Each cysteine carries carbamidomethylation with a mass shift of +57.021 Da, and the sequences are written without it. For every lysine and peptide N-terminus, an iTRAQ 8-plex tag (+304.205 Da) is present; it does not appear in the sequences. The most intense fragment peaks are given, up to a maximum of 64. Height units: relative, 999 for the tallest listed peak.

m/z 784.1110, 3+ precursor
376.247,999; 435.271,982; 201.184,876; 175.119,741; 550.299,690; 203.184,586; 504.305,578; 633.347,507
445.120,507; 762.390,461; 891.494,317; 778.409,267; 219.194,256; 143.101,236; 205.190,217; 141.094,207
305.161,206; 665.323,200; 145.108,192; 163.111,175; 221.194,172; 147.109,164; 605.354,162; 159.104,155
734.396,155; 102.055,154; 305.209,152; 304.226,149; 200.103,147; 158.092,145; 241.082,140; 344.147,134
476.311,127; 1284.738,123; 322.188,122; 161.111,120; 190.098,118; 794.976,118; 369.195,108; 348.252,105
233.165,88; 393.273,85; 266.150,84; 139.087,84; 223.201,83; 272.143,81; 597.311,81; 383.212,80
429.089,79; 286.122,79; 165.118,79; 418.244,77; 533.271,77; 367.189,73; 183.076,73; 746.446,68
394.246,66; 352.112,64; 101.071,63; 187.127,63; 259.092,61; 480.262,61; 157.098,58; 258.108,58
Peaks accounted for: {"175.119": "y1 +R", "322.188": "y2 +F", "435.271": "y3 +L", "550.299": "y4 +D", "665.323": "y5 +D", "778.409": "y6 +L", "891.494": "y7 +L", "746.446": "y10^2+ +PAK", "794.976": "y11^2+ +P", "376.247": "b1 +A", "504.305": "b2 +Q", "633.347": "b3 +E", "762.390": "b4 +E", "158.092": "y1-NH3", "305.161": "y2-NH3", "418.244": "y3-NH3", "533.271": "y4-NH3", "348.252": "a1", "476.311": "a2", "605.354": "a3", "734.396": "a4", "241.082": "internal EE-H2O", "258.108": "internal QE", "259.092": "internal EE", "266.150": "internal PPA", "344.147": "internal LDD", "101.071": "Imm-Q", "102.055": "Imm-E", "305.209": "tag ion"}
Possible peptides:
1. AQEEPPAKLLDDLFR (99%)
PTMs: only the fixed ones
Formula: C92[13C]14H172N26[15N]2O31
Mass error: -1.8 ppm
Intensity explained: 58%
Backbone bonds with an ion: 12 of 14
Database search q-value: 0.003
Source protein: Apoptotic chromatin condensation inducer in the nucleus (Acin1, E9PST5)
Precursor neutral mass: 2349.311 Da

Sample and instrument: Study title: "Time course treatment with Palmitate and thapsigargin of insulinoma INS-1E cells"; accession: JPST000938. The material is from Rattus rattus. Sample conditions: material: INS-1E insulinoma cells; strain: INS-1E. Peptides were generated by digestion with trypsin. Instrument: LTQ Orbitrap Velos; fragmentation: HCD.